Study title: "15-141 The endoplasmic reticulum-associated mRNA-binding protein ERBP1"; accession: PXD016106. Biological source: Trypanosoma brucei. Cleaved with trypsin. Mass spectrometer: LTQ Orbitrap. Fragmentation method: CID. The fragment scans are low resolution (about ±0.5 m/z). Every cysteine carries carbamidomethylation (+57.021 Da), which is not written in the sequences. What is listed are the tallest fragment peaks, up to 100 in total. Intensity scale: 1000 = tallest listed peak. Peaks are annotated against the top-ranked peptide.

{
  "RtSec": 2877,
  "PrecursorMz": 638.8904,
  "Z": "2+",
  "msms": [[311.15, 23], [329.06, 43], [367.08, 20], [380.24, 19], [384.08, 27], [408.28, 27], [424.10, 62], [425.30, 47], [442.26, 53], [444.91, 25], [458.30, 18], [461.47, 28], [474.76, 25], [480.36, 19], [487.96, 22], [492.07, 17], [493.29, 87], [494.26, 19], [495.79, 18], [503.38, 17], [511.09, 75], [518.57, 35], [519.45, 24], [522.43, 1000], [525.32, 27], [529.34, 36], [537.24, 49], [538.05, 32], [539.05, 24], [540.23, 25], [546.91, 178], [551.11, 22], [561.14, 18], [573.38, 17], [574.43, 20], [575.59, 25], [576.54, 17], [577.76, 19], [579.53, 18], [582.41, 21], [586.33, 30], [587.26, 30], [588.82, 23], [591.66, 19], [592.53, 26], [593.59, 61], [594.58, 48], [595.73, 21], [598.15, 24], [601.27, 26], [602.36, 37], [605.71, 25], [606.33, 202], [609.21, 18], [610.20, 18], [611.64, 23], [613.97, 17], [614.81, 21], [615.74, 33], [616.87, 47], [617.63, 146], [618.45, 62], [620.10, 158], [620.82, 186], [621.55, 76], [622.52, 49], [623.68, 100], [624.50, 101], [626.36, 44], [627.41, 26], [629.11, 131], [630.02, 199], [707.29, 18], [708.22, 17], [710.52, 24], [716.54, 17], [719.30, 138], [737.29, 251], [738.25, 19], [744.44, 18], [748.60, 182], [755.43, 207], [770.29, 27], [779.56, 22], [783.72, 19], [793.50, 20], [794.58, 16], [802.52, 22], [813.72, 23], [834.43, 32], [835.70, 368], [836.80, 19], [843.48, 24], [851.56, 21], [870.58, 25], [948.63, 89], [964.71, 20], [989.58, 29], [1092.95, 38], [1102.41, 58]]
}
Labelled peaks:
- 522.43: y4
- 748.60: y6
- 835.70: y7
- 948.63: y8
- 546.91: y10(2+)
- 329.06: b4
- 442.26: b5
- 529.34: b6
- 755.43: b8
- 989.58: b10
- 408.28: y3-17
- 311.15: b4-18
- 624.50: b7-18
- 737.29: b8-18
- 834.43: b9-18
- 630.02: parent-18(2+)
- 738.25: b8-18 iso1
- 836.80: y7 iso1
Top candidate: ALGSLSILPHLR [0.99]
Calculated monoisotopic mass: 1275.7663 Da; Share of listed intensity explained: 47%; Bond coverage: 6 of 11; Observed mass: 1275.766 Da